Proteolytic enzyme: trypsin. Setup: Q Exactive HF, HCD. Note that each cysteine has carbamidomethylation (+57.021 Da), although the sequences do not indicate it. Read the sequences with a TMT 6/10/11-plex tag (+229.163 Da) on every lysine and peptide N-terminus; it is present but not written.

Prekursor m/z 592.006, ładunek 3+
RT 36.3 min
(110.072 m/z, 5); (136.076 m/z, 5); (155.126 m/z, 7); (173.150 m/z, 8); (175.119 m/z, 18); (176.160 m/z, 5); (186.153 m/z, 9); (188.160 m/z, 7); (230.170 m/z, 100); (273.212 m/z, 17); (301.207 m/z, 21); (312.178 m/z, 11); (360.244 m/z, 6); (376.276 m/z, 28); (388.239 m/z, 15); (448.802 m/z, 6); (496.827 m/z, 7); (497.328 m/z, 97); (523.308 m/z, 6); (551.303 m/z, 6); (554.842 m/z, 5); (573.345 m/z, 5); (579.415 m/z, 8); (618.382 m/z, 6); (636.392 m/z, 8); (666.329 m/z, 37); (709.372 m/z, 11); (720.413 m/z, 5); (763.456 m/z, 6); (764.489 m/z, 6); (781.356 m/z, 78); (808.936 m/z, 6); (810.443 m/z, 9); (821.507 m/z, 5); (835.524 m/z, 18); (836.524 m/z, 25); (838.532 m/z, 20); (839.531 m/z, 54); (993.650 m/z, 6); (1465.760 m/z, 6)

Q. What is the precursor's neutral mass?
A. The m/z less the proton mass (1.00728), all multiplied by 3, is 1772.996 Da.

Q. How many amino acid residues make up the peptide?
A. 9 amino acid residues.

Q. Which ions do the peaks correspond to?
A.
  376.28 y1
  448.80 y3++
  993.65 y4
  497.33 y4++
  554.84 y5++
  301.21 b1
  388.24 b2
  551.30 b3
  666.33 b4
  781.36 b5
  273.21 a1
  360.24 a2
  523.31 a3
  618.38 int. PYK
  136.08 imm Y
  230.17 whole tag

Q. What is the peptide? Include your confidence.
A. ASYDDPYKK
Confidence: 99%

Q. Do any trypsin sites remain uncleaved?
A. The peptide has 1, after K8.

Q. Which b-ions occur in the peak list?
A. b1, b2, b3, b4 and b5.

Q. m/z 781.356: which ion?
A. It is b5 at m/z 781.356: the first 5 residues (ASYDD), charge 1+.

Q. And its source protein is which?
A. RNA-binding protein 14 (RBM14, Q96PK6), residues 586 to 594.